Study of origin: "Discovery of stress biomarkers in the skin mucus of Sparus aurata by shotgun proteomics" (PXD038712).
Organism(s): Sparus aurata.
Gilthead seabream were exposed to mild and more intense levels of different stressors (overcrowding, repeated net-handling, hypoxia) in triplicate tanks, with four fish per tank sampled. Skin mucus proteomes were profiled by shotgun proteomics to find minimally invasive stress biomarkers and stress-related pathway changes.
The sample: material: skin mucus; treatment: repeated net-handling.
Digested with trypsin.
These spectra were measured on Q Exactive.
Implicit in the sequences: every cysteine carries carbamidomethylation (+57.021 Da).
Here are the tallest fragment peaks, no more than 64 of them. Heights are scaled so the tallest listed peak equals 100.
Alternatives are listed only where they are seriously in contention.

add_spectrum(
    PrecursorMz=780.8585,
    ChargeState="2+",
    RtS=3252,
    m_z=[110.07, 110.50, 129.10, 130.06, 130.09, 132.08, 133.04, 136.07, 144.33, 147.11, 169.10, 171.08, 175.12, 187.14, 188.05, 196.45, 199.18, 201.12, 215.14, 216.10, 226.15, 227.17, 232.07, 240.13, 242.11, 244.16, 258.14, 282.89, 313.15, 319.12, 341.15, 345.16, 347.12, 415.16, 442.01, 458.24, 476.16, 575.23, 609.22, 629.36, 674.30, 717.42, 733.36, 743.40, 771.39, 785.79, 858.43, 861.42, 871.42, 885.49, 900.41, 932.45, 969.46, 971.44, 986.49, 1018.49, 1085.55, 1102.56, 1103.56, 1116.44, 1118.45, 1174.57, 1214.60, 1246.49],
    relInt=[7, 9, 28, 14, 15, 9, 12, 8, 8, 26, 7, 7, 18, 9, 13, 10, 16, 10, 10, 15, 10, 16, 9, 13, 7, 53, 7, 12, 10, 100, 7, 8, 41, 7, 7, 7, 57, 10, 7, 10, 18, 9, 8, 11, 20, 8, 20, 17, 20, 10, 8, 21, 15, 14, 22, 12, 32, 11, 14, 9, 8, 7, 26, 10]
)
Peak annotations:
y1 +K: 147.11
y2 +P: 244.16
y6: 629.36
y7 +N: 743.40
y8 +D: 858.43
y9 +Q: 986.49
y10 +V: 1085.55
y11 +E: 1214.60
b2 +CW: 347.12
b3 +E: 476.16
b4 +V: 575.23
y1-H2O: 129.10
y1-NH3: 130.09
y2-H2O: 226.15
y9-NH3: 969.46
a1: 133.04
a2: 319.12
int TV: 201.12
int QDNG: 415.16
Peptide matches:
  CWEVQDNGQTVPK (firm)
Elemental formula: C66H101N19O23S; Error: -0.9 ppm; Share of listed intensity explained: 51%; Bond coverage: 8 of 12; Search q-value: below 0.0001; Source protein: Rae1 protein homolog (RAE1, A0A671TL94); Location: 68-80; Protein's organism: Sparus aurata; Residues the ladder does not order: C1-W2, G8-V11